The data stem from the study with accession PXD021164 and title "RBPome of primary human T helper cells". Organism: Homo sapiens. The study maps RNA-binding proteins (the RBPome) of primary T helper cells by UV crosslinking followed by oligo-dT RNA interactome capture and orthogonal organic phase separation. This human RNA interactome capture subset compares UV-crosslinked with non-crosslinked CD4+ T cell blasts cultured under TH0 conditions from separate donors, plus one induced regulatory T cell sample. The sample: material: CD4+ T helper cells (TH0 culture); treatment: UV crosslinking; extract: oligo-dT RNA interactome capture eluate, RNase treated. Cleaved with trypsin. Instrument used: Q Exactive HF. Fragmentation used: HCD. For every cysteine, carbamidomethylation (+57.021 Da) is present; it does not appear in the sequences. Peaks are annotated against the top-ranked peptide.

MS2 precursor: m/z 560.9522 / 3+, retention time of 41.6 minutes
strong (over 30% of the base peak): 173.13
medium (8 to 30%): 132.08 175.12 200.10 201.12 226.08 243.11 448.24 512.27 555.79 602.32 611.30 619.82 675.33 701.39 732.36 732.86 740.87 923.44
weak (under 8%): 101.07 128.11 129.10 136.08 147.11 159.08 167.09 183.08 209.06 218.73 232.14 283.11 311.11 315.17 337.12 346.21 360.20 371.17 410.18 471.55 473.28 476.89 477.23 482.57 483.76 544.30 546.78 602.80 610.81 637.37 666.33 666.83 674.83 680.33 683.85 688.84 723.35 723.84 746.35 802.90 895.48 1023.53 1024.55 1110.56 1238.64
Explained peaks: 173.13 (a2); 611.30 (y11-NH3++); 555.79 (y10++); 740.87 (y13++); 201.12 (b2); 675.33 (y12-NH3++); 243.11 (internal NQ); 448.24 (y7++); 732.86 (y13-NH3++ isotope); 732.36 (y13-NH3++); 619.82 (y11++); 512.27 (y9++); 923.44 (b9); 610.81 (y11-H2O++); 895.48 (y7); 1110.56 (y10); 674.83 (y12-H2O++); 683.85 (y12++); 1023.53 (y9); 101.07 (Imm-Q); 483.76 (y8++); 315.17 (b3); 546.78 (y10-H2O++); 371.17 (internal NQQ); 1238.64 (y11)
Best match: SINQQSGAHVELQRN
Match confidence: 98%
PTMs: none
Formula: C68H113N25O25
Monoisotopic mass: 1679.8339 Da
Protein match: Far upstream element-binding protein 3 (FUBP3, Q96I24)
Position in protein: 379-393
Protein's organism: Homo sapiens
Termini: one end was not made by the enzyme